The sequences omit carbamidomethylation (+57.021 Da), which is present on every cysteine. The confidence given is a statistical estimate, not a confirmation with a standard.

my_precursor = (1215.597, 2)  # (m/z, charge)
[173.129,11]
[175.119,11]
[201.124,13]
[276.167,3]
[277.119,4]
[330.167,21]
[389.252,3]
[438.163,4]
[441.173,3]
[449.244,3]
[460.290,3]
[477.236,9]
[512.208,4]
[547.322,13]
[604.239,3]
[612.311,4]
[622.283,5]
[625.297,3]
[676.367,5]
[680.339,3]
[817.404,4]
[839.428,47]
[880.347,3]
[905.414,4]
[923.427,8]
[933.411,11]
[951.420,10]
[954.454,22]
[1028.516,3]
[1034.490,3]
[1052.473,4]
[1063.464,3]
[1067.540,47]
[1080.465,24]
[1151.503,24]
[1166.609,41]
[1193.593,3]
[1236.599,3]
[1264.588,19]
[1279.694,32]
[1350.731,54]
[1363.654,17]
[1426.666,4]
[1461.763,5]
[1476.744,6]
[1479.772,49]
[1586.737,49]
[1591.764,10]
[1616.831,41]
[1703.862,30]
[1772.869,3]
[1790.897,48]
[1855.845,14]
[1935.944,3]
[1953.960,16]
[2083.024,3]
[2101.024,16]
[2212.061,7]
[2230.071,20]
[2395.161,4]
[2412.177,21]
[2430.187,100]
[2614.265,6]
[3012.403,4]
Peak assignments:
mz,ion
2430.187,prec
1350.731,y12
1479.772,y13
1790.897,y16
1067.540,y9
839.428,y7
1616.831,y14
1166.609,y10
1279.694,y11
1703.862,y15
1151.503,b10
1080.465,b9
954.454,y8
330.167,b3
2230.071,y19
1264.588,b11
1363.654,b12
1953.960,y17
2101.024,y18
201.124,b2
547.322,y5
933.411,b8-H2O
175.119,y1
173.129,a2
951.420,b8
1591.764,b14
477.236,b4
923.427,a8
2212.061,y19-H2O
1476.744,b13
622.283,b5-H2O
676.367,y6
1461.763,y13-H2O
1052.473,a9
277.119,int(EF)
441.173,int(SSHE)
389.252,y3
460.290,y4
1236.599,a11
276.167,y2
2083.024,y18-H2O
1935.944,y17-H2O
Interpretation: TVEFYSSHEALVLDYESALTR, probability 99%
Monoisotopic mass: 2429.1751 Da; Bonds covered: 19 of 20; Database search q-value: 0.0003; From protein: Phospho-2-dehydro-3-deoxyheptonate aldolase (aroH2, A0ABY3Z8L0); Residues: 229-249; Taxon: Streptomyces rimosus; Neutral mass: 2429.179 Da

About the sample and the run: Species sampled: Streptomyces rimosus subsp. rimosus. The sample: material: cells. Protease: trypsin. Measured on Q Exactive HF. Processing: isotope clusters collapsed and converted to charge 1; other peaks left as measured.